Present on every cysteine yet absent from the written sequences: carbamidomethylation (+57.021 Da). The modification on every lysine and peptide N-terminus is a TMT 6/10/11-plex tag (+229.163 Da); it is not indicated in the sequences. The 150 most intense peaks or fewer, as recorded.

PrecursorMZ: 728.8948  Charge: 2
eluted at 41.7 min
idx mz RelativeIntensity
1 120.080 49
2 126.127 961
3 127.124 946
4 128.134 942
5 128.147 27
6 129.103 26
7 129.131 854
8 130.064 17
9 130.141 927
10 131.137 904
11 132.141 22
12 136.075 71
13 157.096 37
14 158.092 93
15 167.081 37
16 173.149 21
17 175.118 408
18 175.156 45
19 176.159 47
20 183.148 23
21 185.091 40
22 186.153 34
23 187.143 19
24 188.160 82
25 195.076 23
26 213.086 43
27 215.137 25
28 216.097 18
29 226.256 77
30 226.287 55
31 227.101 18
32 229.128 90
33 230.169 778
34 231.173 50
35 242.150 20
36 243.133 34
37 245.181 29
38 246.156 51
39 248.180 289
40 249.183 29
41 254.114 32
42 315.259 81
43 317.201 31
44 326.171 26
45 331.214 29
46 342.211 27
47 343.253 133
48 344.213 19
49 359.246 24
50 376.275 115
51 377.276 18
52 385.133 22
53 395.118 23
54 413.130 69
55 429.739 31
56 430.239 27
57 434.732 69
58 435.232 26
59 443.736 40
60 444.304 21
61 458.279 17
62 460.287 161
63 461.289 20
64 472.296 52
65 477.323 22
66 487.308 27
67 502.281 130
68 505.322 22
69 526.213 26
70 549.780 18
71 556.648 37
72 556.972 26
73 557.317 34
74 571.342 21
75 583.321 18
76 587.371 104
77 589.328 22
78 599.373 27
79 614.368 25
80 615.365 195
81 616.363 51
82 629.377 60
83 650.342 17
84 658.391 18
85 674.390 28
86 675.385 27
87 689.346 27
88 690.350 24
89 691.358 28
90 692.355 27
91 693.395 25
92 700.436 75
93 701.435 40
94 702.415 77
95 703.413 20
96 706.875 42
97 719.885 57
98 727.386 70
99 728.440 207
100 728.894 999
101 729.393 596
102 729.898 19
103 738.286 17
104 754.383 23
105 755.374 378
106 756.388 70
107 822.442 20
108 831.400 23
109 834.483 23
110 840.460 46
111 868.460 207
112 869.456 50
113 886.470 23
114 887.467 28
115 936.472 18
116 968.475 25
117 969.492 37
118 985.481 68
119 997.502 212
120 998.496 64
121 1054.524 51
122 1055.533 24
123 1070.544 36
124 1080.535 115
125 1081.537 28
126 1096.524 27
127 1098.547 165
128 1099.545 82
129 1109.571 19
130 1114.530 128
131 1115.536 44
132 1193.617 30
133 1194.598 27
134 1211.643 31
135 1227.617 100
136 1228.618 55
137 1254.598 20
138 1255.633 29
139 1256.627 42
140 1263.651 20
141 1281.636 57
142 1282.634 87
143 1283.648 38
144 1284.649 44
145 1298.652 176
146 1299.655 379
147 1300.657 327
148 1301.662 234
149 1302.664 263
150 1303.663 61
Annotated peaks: y(1) +R at 175.118, y(2) +A at 246.156, y(4) +TI at 460.287, y(5) +E at 589.328, y(6) +I at 702.415, y(10) at 1114.530, b(1) +L at 343.253, b(2) +E at 472.296, b(5) +N(-17.03)GE at 755.374, b(6) +I at 868.460, b(7) +E at 997.502, b(8) +T at 1098.547, b(9) +I at 1211.643, y(1)-NH3 at 158.092, y(2)-NH3 at 229.128, y(3)-NH3 at 342.211, y(9)-NH3 at 968.475, y(10)-H2O at 1096.524, b(8)-H2O at 1080.535, b(9)-H2O at 1193.617, b(9)-NH3 at 1194.598, a(1) at 315.259, a(2) at 444.304, a(6) at 840.460, parent-H2O^2+ at 719.885, parent^2+ at 728.894, internal EN(-17.03)GE at 413.130, cleaved tag at 230.169, reporter ion at 126.127, reporter ion at 127.124, reporter ion at 128.134, reporter ion at 129.131, reporter ion at 130.141, reporter ion at 131.137, reporter ion iso1 at 132.141, cleaved tag iso1 at 231.173, y(4) iso1 at 461.289, y(6) iso1 at 703.413, parent^2+ iso1 at 729.393, parent^2+ iso2 at 729.898, b(6) iso1 at 869.456, b(8)-H2O iso1 at 1081.537, b(8) iso1 at 1099.545, y(10) iso1 at 1115.536
Shortlist:
1) LEN(-17.03)GEIETIAR 70%
2) something else 30%
Neutral mass: 1455.775 Da

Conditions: The sample originates from Homo sapiens. Cell pellets lysed in SDT buffer, FASP trypsin digestion, TMT 6-plex labelling, high-pH reverse-phase fractionation, nanoLC C18 separation, Orbitrap data-dependent top10 HCD acquisition in positive mode. Cleavage enzyme: trypsin. MS/MS on Orbitrap Fusion, fragmentation by HCD.